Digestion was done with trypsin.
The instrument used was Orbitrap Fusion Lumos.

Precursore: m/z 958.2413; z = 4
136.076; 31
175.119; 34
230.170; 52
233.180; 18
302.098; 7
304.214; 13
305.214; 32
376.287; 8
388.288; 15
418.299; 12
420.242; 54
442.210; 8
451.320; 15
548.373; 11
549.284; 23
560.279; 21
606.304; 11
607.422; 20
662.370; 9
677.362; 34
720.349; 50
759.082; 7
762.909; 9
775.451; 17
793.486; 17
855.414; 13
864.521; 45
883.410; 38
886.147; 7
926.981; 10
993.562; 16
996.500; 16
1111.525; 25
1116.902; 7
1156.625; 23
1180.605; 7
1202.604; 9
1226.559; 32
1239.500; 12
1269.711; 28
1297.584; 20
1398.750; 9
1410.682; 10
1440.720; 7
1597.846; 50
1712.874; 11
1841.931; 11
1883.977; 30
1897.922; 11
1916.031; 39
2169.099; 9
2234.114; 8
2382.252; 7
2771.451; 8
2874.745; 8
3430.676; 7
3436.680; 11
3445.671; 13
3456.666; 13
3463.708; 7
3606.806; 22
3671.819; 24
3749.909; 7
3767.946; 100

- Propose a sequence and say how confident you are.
  (tmtpro)-DEGNYLDDALM(ox)K(tmtpro)QDAQELYEAGEK(tmtpro)R (firm)

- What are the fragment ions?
  immonium Y = 136.076, y1 = 175.119, DDA internal = 302.098, y2(2+) = 304.214, intact tag = 305.214, b1 = 420.242, b2 = 549.284, b3 = 606.304, y2 = 607.422, b4 = 720.349, y4 = 793.486, a5 = 855.414, y5 = 864.521, b5 = 883.410, y6 = 993.562, b6 = 996.500, b7 = 1111.525, y7 = 1156.625, b8 = 1226.559, y8 = 1269.711, b9 = 1297.584, y9 = 1398.750, b10 = 1410.682, y11 = 1597.846, y12 = 1712.874, b14-CH4SO = 2169.099

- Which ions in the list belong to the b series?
  b1, b2, b3, b4, b5, b6, b7, b8, b9 and b10.